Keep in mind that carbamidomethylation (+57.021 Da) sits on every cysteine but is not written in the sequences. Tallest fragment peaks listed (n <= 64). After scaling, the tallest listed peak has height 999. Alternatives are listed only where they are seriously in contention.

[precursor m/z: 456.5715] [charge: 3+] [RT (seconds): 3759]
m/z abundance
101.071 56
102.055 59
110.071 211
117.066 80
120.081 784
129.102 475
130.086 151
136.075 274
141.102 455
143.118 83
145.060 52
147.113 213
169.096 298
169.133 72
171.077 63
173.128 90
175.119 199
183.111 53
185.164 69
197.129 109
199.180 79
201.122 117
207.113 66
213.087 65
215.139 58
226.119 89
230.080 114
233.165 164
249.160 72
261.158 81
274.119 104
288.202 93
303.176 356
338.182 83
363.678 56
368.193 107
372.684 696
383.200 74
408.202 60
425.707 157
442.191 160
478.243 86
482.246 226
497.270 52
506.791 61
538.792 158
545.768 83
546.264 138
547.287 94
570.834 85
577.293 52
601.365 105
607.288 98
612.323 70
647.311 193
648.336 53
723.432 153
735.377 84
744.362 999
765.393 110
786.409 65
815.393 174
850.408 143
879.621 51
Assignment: GSFLIDKEGM[+15.9949]VR (firm, 99%)
Mods: oxidation on M10
Calculated monoisotopic mass: 1366.6915 Da
Precursor mass error: +0.9 ppm
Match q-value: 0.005
Order not fixed by the main ion series: G1-S2, G9-V11
Assignments:
102.055 → E immonium
117.066 → a2
120.081 → F immonium
145.060 → b2
175.119 → y1
274.119 → b3-H2O
368.193 → y6²⁺
425.707 → y7²⁺
478.243 → y4
482.246 → y8²⁺
506.791 → y9-CH4SO²⁺
538.792 → y9²⁺
607.288 → y5
612.323 → y10²⁺
735.377 → y6
786.409 → y7-CH4SO
850.408 → y7

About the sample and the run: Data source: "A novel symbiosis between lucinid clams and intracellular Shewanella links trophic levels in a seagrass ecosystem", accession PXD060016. Protein cleavage by trypsin. The peptide ions were fragmented by HCD; the mass spectrometer was Q Exactive HF.